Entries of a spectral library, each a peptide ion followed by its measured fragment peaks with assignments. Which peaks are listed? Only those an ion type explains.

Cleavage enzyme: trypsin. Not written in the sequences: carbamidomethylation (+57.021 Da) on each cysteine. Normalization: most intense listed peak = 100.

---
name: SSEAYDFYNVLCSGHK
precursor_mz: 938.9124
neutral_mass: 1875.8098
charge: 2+
data:
  129.102: 15  # y1-H2O
  130.086: 18  # y1-NH3
  136.075: 77  # imm. Y
  147.076: 12  # a2
  147.113: 29  # y1
  157.060: 21  # b2-H2O
  175.071: 44  # b2
  201.087: 19  # int EA
  235.106: 14  # int AY
  250.118: 27  # int YN-CO
  278.112: 19  # int YN
  286.103: 93  # b3-H2O
  288.117: 15  # int SEA
  304.113: 28  # b3
  357.140: 23  # b4-H2O
  375.151: 59  # b4
  428.224: 20  # y4
  588.254: 68  # y5
  701.336: 87  # y6
  914.458: 55  # y8
  1077.518: 74  # y9
  1224.568: 43  # y10
  1339.609: 100  # y11
  1502.698: 49  # y12
Certainty: secure

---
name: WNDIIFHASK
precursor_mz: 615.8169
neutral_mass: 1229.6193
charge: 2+
data:
  86.096: 83  # imm. L/I
  110.071: 19  # imm. H
  120.081: 14  # imm. F
  129.102: 15  # y1-H2O
  130.086: 12  # y1-NH3
  147.113: 13  # y1
  159.092: 100  # imm. W
  209.103: 6  # int HA
  216.134: 3  # y2-H2O
  234.145: 10  # y2
  284.102: 26  # b2-NH3
  285.135: 4  # int FH
  301.129: 6  # b2
  305.180: 5  # y3
  343.160: 3  # int NDI
  356.172: 3  # int FHA
  398.218: 4  # int IFH
  399.132: 5  # b3-NH3
  416.159: 13  # b3
  442.239: 11  # y4
  589.308: 14  # y5
  702.391: 14  # y6
  815.481: 3  # y7
  930.500: 10  # y8
  1044.539: 6  # y9
Certainty: secure

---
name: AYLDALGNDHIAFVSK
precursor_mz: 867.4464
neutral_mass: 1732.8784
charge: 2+
data:
  120.081: 6  # imm. F
  129.102: 28  # y1-H2O
  130.086: 15  # y1-NH3
  136.076: 78  # imm. Y
  147.113: 23  # y1
  159.077: 4  # int DA-CO
  185.129: 4  # int AL
  187.072: 7  # int DA
  207.113: 100  # a2
  216.135: 7  # y2-H2O
  229.118: 8  # int LD
  234.145: 56  # y2
  235.107: 99  # b2
  249.160: 5  # int YL-CO
  277.155: 4  # int YL
  300.154: 22  # int LDA
  333.212: 26  # y3
  348.193: 6  # b3
  392.180: 16  # int YLD
  463.217: 23  # b4
  480.282: 16  # y4
  506.260: 17  # a5
  534.255: 7  # b5
  551.321: 29  # y5
  664.401: 6  # y6
  801.464: 16  # y7
  916.477: 6  # y8
  1030.525: 8  # y9
  1070.510: 7  # b10
  1087.552: 60  # y10
  1183.554: 6  # b11
  1200.650: 8  # y11
  1201.643: 9  # y11 isotope
  1271.674: 18  # y12
  1386.679: 8  # y13
  1401.706: 6  # b13
Certainty: secure

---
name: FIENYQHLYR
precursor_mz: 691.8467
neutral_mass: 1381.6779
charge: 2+
data:
  120.081: 100  # imm. F
  136.076: 9  # imm. Y
  175.119: 15  # y1
  215.137: 15  # int IE-CO
  233.164: 73  # a2
  243.134: 37  # int IE
  261.160: 8  # b2
  338.184: 9  # y2
  451.267: 13  # y3
  993.489: 9  # y7
  1122.522: 48  # y8
Certainty: secure

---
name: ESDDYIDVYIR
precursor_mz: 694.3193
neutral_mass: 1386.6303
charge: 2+
data:
  102.055: 31  # a1
  136.076: 96  # imm. Y
  158.093: 4  # y1-NH3
  175.119: 44  # y1
  189.087: 18  # a2
  199.071: 22  # b2-H2O
  201.123: 8  # int ID-CO
  217.082: 16  # b2
  229.118: 7  # int ID
  231.062: 5  # int DD
  249.161: 6  # int YI-CO
  277.154: 6  # int YI
  288.202: 5  # y2
  314.098: 15  # b3-H2O
  318.093: 8  # int SDD
  429.124: 47  # b4-H2O
  447.131: 4  # b4
  451.268: 35  # y3
  550.333: 61  # y4
  648.336: 5  # y5-NH3
  665.362: 100  # y5
  778.445: 74  # y6
  941.507: 36  # y7
  1056.528: 16  # y8
  1171.561: 7  # y9
Certainty: secure